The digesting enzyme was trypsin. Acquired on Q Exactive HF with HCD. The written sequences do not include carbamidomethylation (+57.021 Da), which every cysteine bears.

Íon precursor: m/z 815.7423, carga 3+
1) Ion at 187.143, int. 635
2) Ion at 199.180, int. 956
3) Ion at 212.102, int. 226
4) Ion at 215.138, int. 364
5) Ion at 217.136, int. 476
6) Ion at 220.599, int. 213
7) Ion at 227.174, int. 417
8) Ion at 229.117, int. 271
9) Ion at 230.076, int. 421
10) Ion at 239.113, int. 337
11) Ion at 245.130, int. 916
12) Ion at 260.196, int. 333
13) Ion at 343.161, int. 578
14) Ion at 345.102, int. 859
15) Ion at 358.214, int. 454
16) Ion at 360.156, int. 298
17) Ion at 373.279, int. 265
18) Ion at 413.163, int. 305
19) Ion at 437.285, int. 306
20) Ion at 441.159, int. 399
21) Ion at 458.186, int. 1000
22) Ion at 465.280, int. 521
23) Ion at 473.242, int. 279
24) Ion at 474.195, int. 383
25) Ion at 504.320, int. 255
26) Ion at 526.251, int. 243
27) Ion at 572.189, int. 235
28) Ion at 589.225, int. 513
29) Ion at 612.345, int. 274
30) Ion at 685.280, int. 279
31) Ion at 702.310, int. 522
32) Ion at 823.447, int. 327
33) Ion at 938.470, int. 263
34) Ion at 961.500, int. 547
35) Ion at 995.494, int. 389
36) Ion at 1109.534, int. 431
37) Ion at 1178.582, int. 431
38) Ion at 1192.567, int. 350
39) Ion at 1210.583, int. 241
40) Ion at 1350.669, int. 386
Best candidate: no reliable match
Observed mass: 2444.205 Da